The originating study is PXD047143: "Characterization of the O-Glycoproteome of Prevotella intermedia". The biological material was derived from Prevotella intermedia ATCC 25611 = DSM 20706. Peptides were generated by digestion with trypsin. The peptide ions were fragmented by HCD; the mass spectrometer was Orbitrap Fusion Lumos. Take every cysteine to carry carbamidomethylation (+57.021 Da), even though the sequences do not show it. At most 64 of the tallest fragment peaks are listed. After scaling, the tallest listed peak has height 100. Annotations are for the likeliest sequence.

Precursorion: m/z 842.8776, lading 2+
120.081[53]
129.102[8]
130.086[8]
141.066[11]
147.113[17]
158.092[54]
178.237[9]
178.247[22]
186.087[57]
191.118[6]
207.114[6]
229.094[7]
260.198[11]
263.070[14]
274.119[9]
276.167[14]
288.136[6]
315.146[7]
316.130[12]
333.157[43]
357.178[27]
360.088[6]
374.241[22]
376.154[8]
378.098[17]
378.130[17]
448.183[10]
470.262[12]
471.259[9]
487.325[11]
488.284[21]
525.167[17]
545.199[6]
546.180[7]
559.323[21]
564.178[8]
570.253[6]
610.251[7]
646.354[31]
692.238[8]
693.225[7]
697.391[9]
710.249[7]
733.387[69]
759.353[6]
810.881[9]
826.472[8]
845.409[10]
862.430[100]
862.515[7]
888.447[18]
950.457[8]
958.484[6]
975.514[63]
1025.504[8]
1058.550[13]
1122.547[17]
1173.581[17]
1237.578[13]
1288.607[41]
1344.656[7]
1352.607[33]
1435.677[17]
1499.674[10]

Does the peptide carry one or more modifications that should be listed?
Yes (oxidation on M6).

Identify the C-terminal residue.
Lysine, written K.

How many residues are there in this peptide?
Its length is 15 residues.

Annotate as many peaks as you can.
- 120.081: imm F
- 129.102: y1-H2O
- 130.086: y1-NH3
- 147.113: y1
- 158.092: a2
- 186.087: b2
- 229.094: int. NN
- 260.198: y2
- 263.070: int. DM(ox)
- 315.146: b3-H2O
- 316.130: b3-NH3
- 333.157: b3
- 374.241: y3
- 376.154: int. DM(ox)I
- 378.098: int. DDM(ox)
- 378.130: int. FDD
- 448.183: b4
- 471.259: y4-NH3
- 488.284: y4
- 525.167: int. FDDM(ox)
- 545.199: b5-H2O
- 546.180: b5-NH3
- 559.323: y5
- 646.354: y6
- 692.238: b6-H2O
- 693.225: b6-NH3
- 710.249: b6
- 733.387: y7
- 810.881: parent-CH4SO^2
- 845.409: y8-NH3
- 862.430: y8
- 958.484: y9-NH3
- 975.514: y9
- 1058.550: y10-CH4SO
- 1122.547: y10
- 1173.581: y11-CH4SO
- 1237.578: y11
- 1288.607: y12-CH4SO
- 1352.607: y12
- 1435.677: y13-CH4SO
- 1499.674: y13

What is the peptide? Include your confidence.
NAFDDM(ox)IESSANNIK, confident

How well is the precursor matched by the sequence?
We calculate m/z 842.8778, so the error is -0.2 ppm.

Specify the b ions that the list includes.
b2, b3, b4 and b6.